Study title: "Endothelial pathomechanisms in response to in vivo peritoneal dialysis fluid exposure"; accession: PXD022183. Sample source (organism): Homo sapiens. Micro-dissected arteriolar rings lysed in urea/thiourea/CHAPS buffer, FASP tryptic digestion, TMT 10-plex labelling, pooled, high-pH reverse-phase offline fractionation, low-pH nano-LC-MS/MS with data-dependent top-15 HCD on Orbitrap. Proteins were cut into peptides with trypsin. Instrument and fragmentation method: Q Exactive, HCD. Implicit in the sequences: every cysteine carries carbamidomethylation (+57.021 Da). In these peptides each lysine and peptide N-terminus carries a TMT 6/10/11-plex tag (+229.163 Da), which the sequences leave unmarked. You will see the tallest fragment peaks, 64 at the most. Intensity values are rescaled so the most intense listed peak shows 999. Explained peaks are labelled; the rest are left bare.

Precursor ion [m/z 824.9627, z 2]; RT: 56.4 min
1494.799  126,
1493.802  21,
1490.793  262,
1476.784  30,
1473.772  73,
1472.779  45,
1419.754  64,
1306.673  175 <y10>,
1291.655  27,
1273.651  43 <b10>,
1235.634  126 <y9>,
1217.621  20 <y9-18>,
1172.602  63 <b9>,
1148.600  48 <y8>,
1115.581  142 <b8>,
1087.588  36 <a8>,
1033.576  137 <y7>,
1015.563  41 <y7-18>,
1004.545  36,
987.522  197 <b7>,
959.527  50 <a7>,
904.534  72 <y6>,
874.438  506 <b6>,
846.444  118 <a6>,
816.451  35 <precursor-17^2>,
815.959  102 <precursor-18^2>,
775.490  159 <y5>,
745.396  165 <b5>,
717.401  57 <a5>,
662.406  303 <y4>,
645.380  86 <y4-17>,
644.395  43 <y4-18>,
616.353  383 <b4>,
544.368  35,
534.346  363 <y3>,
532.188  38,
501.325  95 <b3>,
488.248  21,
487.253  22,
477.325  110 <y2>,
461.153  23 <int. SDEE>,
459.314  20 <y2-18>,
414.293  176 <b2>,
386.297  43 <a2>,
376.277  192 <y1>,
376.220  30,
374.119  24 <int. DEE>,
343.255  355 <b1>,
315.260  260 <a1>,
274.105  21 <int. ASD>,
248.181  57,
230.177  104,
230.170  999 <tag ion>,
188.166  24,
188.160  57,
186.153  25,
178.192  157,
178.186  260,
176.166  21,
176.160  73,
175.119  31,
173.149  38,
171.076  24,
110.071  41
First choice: IASDEEIQGTK
How sure: confident
Backbone bonds with an ion: 10 of 10; Taxon: Homo sapiens; Neutral mass: 1647.911 Da